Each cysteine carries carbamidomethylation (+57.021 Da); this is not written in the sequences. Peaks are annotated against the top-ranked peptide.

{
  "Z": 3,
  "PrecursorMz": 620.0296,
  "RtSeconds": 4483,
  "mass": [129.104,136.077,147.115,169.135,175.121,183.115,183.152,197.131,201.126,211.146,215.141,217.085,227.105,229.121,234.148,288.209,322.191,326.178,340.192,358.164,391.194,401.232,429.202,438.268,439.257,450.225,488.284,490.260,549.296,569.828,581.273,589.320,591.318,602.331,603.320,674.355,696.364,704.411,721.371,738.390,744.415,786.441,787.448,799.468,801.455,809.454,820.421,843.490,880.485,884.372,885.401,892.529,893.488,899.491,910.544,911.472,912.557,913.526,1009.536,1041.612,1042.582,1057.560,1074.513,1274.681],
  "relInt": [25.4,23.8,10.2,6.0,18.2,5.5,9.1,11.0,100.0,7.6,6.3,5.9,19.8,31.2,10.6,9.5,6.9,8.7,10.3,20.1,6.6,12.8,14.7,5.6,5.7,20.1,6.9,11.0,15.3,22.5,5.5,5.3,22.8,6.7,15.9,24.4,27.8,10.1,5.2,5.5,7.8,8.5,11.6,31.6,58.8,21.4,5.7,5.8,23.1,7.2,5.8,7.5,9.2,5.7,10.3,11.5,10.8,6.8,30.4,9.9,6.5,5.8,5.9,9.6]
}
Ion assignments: 175.121 [y1]; 391.194 [y3]; 591.318 [y5]; 801.455 [y7]; 401.232 [y7 2+]; 589.320 [y10 2+]; 1274.681 [y11]; 910.544 [b9]; 892.529 [b9-H2O]
Top hit: AGLTLKPQTFPLTVTDR
Match confidence: 0.99
Runners-up: none found
Modifications: none | Calculated monoisotopic mass: 1857.0360 Da | Mass error: +16.7 ppm | Observed mass: 1857.067 Da | Order not fixed by the main ion series: A1-K6, Q8-T9, P11-L12, T13-V14, T15-D16

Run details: Species sampled: Homo sapiens. Recorded for this sample: strain: HK-2; material: cells; treatment: sodium oxalate. Proteolysis was carried out with trypsin. Which instrument and fragmentation? Q Exactive and HCD.